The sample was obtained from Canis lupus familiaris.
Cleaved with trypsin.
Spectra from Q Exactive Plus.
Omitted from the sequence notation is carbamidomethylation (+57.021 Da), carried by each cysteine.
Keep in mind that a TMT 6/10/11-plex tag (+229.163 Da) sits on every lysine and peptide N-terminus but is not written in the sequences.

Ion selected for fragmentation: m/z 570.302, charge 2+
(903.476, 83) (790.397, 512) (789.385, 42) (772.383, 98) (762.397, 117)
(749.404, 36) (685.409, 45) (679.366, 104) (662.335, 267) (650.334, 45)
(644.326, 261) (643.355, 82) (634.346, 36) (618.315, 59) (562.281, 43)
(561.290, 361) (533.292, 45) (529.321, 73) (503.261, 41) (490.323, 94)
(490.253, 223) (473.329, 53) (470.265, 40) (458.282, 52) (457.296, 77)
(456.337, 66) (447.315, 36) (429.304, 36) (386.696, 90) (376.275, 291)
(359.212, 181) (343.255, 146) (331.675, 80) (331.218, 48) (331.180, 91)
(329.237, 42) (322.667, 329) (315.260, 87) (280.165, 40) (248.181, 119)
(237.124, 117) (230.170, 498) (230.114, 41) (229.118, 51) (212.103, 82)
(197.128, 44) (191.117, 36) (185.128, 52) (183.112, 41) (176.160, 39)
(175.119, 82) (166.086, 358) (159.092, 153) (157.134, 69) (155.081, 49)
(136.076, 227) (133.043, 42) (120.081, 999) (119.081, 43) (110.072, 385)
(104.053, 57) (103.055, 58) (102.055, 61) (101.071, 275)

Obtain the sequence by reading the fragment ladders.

The precursor is at m/z 570.302, its charge is 2+, and its neutral mass is 1138.589 Da.

b ladder as read from the N-terminus, with a proton (1.007) as the base:
b1 359.212: +358.205 = E with the terminal +229.16
b2 490.253: +131.041 = M
b3 561.290: +71.037 = A
b4 662.335: +101.045 = T
b5 790.397: +128.062 = Q
b6 903.476: +113.079 = L/I
Step from the final b ion to the whole peptide (MH+ - H2O): 218.11 = a mass that would fit A + F

What the steps support is EMATQL<gap 218.11>; they leave the rest open. Each L may be isoleucine.

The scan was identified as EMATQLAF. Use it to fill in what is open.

218.11 = AF (calculated 218.106)
The whole peptide comes to 1138.590 Da, against 1138.589 measured.

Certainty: confident, 99%
Peak annotations:
  101.07 immonium Q
  102.06 immonium E
  104.05 immonium M
  120.08 immonium F
  157.13 int(LA-CO)
  166.09 y1
  185.13 int(LA)
  212.10 int(TQ-H2O)
  230.11 int(TQ)
  230.17 tag ion
  237.12 y2
  331.22 a1
  359.21 b1
  490.25 b2
  533.29 a3
  561.29 b3
  562.28 y5-NH3
  634.35 a4
  644.33 b4-H2O
  662.34 b4
  762.40 a5
  772.38 b5-H2O
  790.40 b5
  903.48 b6